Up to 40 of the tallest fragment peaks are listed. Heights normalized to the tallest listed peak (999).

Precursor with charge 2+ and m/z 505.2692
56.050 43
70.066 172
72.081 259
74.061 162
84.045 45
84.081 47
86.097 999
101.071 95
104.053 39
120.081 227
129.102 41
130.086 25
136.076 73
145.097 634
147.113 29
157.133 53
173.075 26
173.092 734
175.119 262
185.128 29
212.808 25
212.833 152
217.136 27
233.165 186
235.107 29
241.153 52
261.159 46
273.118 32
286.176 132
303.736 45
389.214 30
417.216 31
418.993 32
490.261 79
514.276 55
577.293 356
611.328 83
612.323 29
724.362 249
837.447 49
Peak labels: 175.119 y1 +R, 389.214 y3 +VD, 490.261 y4 +T, 577.293 y5 +S, 724.362 y6 +F, 837.447 y7 +L, 173.092 b2 +TA, 286.176 b3 +L, 273.118 y2-NH3, 74.061 a1, 145.097 a2, 157.133 int AL-CO, 185.128 int AL, 233.165 int LF-CO, 235.107 int FS, 261.159 int LF, 72.081 Imm-V, 86.097 Imm-L/I, 120.081 Imm-F
Best hit: TALFSTVDR - very high, 99%
Modifications: none
Molecular formula: C44H72N12O15
Calculated monoisotopic mass: 1008.5240 Da
Precursor error: -0.2 ppm
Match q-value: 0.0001
Precursor neutral mass: 1008.524 Da
Residues the ladder does not order: T1-A2, V7-D8

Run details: The sample originates from Fructobacillus tropaeoli. Conditions of this sample: strain: CRL 2034; material: cell-free extract; medium: MRSf; time: 24 h growth; extract: size-exclusion chromatography selenium peak fraction, trypsin digest. Digested with trypsin. Instrument used: Q Exactive HF. Fragmentation used: HCD.